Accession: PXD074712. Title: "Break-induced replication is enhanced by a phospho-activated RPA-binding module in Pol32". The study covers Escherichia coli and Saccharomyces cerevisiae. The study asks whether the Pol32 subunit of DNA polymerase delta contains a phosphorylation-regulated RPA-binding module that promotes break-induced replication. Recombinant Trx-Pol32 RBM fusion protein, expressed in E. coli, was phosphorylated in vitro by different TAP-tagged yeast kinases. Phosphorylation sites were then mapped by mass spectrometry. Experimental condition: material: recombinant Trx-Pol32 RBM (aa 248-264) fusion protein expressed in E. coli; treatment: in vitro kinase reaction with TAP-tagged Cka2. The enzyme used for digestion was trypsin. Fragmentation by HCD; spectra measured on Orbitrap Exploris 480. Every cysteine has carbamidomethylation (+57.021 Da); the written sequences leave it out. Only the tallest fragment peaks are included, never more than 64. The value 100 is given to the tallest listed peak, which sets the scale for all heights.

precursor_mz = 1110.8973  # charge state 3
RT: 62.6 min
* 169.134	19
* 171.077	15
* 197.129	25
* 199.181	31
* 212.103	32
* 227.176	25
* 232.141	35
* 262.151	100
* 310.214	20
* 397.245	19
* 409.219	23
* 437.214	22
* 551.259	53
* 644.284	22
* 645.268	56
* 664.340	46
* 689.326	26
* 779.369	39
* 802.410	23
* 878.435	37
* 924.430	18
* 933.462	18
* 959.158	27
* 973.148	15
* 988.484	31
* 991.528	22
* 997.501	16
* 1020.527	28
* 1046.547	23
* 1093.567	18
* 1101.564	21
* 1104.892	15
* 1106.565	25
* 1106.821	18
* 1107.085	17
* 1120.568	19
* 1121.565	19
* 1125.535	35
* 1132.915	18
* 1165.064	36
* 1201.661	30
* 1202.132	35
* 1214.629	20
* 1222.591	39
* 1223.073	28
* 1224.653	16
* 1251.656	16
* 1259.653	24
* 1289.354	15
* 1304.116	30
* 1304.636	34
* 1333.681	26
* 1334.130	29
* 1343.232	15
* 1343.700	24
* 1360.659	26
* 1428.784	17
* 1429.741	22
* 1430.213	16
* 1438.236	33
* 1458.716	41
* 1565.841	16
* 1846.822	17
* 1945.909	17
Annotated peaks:
ion	m/z
y2 +GR	232.141
y6	689.326
y7 +I	802.410
y8 +W	988.484
y9 +H	1125.535
y12 +GYL	1458.716
y16	1846.822
y17 +V	1945.909
y21²⁺	1165.064
y22²⁺ +N[Deamidated]	1222.591
y23²⁺ +Y	1304.116
y24²⁺ +L	1360.659
b2 +LL	227.176
b3-H2O	310.214
b4-H2O	397.245
a2	199.181
prec-H2O³⁺	1104.892
Candidates, best first:
1) LLTSPVLYN[Deamidated]GNLVVGDSEGYLHWINVEDGR - 0.90
Mods: deamidation on N9; Calculated mass: 3329.6568 Da; Source protein: Outer membrane protein assembly factor BamB (bamB, P77774); Taxon: Escherichia coli; Observed mass: 3329.670 Da